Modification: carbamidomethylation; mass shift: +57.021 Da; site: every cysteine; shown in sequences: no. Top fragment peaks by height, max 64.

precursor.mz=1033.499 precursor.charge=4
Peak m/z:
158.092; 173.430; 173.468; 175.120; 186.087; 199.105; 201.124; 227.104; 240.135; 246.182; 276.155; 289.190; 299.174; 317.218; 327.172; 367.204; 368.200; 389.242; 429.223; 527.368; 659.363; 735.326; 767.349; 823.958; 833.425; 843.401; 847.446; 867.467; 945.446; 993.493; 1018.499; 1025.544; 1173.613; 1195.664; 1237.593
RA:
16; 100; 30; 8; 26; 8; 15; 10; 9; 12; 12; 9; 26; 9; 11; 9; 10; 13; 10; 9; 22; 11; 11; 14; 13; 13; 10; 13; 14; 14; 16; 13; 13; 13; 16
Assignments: 276.16 = y2 +EK | 389.24 = y3 +I | 833.43 = y7 | 1237.59 = y10 +KEM[Oxidation] | 847.45 = y14++ | 186.09 = b2 +NA | 299.17 = b3 +L | 368.20 = b4-H2O | 158.09 = a2
Candidates:
1) NALSLDDFNKM[Oxidation]NPEEQFSLIDIETIKEM[Oxidation]SDELIEK (60%)

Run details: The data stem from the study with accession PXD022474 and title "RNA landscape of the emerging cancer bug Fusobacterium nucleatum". The origin of the sample is Fusobacterium nucleatum subsp. nucleatum ATCC 23726. Conditions of this sample: strain: ATCC 23726. Peptides were generated by digestion with trypsin. Mass spectrometer: Orbitrap Fusion. Fragmentation method: HCD.